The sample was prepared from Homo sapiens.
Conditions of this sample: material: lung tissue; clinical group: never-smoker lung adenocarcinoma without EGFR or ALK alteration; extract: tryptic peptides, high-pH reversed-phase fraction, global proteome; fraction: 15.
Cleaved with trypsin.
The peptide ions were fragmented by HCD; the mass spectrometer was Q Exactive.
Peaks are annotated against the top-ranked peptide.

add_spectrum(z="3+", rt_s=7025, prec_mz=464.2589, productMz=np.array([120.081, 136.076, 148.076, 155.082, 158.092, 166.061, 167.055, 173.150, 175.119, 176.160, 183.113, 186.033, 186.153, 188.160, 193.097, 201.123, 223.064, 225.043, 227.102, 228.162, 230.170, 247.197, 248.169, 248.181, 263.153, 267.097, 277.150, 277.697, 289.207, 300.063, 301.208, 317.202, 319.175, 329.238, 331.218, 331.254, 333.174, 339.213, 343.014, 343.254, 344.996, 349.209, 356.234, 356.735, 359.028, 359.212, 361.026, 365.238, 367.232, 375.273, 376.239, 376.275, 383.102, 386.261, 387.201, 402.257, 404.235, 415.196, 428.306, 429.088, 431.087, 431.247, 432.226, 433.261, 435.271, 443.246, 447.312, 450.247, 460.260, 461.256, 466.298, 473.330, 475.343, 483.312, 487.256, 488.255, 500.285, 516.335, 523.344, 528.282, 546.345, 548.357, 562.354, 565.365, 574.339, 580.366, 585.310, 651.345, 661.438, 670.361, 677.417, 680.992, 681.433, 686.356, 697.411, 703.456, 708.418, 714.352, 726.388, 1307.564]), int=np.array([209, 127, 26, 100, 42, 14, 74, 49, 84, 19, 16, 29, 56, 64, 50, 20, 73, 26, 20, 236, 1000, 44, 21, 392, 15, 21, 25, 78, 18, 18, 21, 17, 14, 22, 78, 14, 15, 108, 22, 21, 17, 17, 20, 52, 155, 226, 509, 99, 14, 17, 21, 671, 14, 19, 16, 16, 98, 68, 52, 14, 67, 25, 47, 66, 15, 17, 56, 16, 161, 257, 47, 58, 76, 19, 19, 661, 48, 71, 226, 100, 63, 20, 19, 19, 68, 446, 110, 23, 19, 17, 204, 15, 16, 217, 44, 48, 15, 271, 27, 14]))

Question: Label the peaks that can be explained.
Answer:
mz,ion
376.275,y1 +K[TMT6plex]
523.344,y2 +F
580.366,y3 +G
677.417,y4 +P
339.213,y4++
359.212,b1 +[TMT6plex]-E
488.255,b2 +E
585.310,b3 +P
714.352,b4 +E
562.354,y3-H2O
331.218,a1
460.260,a2
686.356,a4
120.081,Imm-F
230.170,cleaved tag

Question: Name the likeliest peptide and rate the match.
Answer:
  [TMT6plex]-EEPEPGFK[TMT6plex] [confident]